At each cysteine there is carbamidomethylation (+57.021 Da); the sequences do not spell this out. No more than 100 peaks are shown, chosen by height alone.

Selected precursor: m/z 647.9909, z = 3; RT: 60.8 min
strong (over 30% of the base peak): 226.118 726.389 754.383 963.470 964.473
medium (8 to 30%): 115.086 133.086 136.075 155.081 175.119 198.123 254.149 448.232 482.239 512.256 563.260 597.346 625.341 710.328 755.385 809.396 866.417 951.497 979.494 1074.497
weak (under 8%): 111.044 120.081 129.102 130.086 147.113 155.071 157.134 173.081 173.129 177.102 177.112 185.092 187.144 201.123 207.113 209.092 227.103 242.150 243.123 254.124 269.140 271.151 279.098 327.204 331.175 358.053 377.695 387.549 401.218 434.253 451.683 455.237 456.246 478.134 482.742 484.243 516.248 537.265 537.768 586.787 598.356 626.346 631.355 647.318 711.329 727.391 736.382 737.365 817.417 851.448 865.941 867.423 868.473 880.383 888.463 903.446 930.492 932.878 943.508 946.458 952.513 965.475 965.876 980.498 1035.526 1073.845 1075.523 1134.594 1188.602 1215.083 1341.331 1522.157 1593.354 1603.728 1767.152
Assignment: NRPSGLEPQPGVFDCLR
Conf.: firm, 99%
Close rivals: nothing close
Mods: only the fixed ones
Intensity explained: 75%
Bond coverage: 12 of 16
Source protein: Tyrosine-protein kinase ZAP-70 (ZAP70, P43403)
Location: 103-119
Neutral mass: 1940.951 Da
Residues the ladder does not order: N1-R2, P3-S4, P8-Q9, C15-L16
Interpreted peaks:
175.119  y1
448.232  y3
563.260  y4
710.328  y5
809.396  y6
866.417  y7
963.470  y8
482.239  y8++
271.151  b2
455.237  b4
512.256  b5
625.341  b6
754.383  b7
377.695  b7++
979.494  b9
1074.497  y9-NH3
537.265  y9-H2O++
254.124  b2-NH3
597.346  a6
726.389  a7
951.497  a9
155.081  PG internal
185.092  PS internal
198.123  PQ-CO internal
209.092  EP-H2O internal
226.118  PQ internal
227.103  EP internal
254.149  PGV internal
401.218  PGVF internal
484.243  PSGLE internal
516.248  PGVFD internal
120.081  F immonium
482.742  y8++ 13C
537.768  y9-H2O++ 13C
626.346  b6 13C
711.329  y5 13C
727.391  a7 13C
755.385  b7 13C
867.423  y7 13C
964.473  y8 13C
965.475  y8 13C2
980.498  b9 13C

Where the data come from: Taxonomy: Homo sapiens. Experimental condition: clinical group: histologically normal; time: adult; material: CD8+ T cells; extract: SDS-PAGE gel protein fractionation; method: gel fractionation, LTQ Orbitrap Elite; fraction: 12. Fragmentation: HCD.